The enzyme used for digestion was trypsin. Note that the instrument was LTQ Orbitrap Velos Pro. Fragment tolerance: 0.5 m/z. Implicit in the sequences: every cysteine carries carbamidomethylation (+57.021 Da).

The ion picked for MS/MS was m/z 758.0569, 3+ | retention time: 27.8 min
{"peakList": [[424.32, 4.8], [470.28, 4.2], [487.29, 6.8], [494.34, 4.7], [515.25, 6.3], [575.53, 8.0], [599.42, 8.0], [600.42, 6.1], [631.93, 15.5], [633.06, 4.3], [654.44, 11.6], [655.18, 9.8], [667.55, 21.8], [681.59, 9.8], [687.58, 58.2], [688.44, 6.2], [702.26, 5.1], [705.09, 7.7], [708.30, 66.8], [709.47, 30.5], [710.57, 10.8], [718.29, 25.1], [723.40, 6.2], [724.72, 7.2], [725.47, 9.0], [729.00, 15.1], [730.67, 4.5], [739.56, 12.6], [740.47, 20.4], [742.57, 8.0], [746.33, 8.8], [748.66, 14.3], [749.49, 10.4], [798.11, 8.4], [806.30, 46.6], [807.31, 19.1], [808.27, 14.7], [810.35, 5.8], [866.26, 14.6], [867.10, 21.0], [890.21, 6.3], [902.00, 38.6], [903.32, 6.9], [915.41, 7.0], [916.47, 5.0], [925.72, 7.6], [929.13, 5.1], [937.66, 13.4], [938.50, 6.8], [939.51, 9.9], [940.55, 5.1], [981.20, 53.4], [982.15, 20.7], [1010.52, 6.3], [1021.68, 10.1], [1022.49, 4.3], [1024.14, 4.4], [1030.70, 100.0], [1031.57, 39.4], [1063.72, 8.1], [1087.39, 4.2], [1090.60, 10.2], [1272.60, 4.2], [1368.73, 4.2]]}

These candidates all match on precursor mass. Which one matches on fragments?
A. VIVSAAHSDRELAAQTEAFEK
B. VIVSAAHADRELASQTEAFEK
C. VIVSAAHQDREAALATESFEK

VIVSAAHADRELASQTEAFEK (B).

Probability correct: 99%
Peak annotations: 494.34 -> y4; 575.53 -> b11++; 631.93 -> b12++; 654.44 -> y18+++; 667.55 -> b13++; 687.58 -> y19+++; 705.09 -> y12++; 798.11 -> y14++; 866.26 -> y15++; 890.21 -> b17++; 902.00 -> y16++; 925.72 -> b18++; 937.66 -> y17++; 939.51 -> y8; 940.55 -> y8 13C; 981.20 -> y18++; 1010.52 -> y9; 1021.68 -> y19-H2O++; 1030.70 -> y19++; 1063.72 -> b20++; 1087.39 -> y20++